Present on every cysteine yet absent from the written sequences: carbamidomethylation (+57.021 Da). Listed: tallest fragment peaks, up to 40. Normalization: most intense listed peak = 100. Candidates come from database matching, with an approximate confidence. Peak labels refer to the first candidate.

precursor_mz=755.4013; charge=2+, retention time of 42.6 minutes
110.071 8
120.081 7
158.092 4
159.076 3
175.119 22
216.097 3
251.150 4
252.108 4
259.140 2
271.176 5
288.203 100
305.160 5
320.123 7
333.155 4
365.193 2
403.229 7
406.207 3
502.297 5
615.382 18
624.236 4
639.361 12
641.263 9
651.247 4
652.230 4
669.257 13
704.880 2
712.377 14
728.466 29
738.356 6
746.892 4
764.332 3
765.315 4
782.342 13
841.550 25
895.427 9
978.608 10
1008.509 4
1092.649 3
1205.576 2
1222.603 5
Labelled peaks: {"288.203": "y2", "728.466": "y6", "841.550": "y7", "175.119": "y1", "615.382": "y5", "782.342": "b8", "669.257": "b7", "978.608": "y8", "895.427": "b9", "641.263": "a7", "110.071": "immonium H", "403.229": "y3", "271.176": "y2-NH3", "502.297": "y4", "1222.603": "b12", "651.247": "b7-H2O", "746.892": "precursor-NH3 2+", "158.092": "y1-NH3", "652.230": "b7-NH3", "252.108": "NH internal", "765.315": "b8-NH3", "251.150": "HL internal", "1008.509": "b10", "764.332": "b8-H2O", "1092.649": "y9", "159.076": "b2", "216.097": "b3", "1205.576": "b12-NH3", "704.880": "y13 2+", "365.193": "NHL internal"}
Sequences that fit: {"TGGSDNHLILVDLR": "very strong"}
Mods: none; Chemical formula: C64H108N20O22; Mass error: -4.4 ppm; Share of listed intensity explained: 84%; Bond coverage: 12 of 13; Source protein: Serine hydroxymethyltransferase, cytosolic (SHMT1, P34896)

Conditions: Organism: Homo sapiens. The sample: clinical group: histologically normal; time: adult; material: liver; extract: basic reversed-phase peptide fractionation; method: basic reversed-phase fractionation, LTQ Orbitrap Velos; fraction: 13. Fragmentation by HCD.